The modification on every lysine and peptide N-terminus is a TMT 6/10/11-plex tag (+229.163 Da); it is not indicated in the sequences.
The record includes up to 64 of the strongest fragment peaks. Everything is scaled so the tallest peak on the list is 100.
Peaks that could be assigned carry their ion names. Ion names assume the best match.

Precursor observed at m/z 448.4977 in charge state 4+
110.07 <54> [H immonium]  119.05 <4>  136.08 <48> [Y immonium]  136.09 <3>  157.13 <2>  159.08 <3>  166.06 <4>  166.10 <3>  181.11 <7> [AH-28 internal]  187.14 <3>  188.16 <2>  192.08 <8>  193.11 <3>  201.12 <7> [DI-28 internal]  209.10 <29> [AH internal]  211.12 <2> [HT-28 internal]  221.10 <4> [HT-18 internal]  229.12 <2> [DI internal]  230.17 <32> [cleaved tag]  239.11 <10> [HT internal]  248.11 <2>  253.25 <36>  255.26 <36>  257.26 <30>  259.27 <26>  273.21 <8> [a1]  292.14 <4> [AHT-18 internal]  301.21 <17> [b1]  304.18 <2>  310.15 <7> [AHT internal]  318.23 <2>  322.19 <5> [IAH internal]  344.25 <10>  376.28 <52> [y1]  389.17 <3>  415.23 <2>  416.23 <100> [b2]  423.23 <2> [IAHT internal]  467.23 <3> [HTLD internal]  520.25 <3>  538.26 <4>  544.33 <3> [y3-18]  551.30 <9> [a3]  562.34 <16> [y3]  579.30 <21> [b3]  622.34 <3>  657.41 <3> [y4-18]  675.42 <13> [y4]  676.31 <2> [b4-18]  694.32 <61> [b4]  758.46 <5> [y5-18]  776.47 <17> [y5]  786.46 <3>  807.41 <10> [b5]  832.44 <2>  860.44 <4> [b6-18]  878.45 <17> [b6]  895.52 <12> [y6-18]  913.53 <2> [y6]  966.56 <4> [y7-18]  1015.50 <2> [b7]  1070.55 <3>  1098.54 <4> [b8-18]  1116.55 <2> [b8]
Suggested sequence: ADYDIAHTLDAK
Confidence: 99%
Molecular formula: C74[13C]8H129N17[15N]2O25 | Calculated monoisotopic mass: 1789.9616 Da | Precursor mass error: +0.0 ppm | Bonds covered: 10 of 11 | Protein match: Protein disulfide-isomerase (KIW84_052612, A0A9D4WP68) | Taxon: Pisum sativum

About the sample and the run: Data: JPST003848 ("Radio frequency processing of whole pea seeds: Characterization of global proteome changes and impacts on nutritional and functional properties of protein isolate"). The biological material was derived from Lathyrus oleraceus subsp. oleraceus. Sample details: material: seed protein isolate. Protease used: trypsin. Measurements were performed with Q Exactive as the instrument.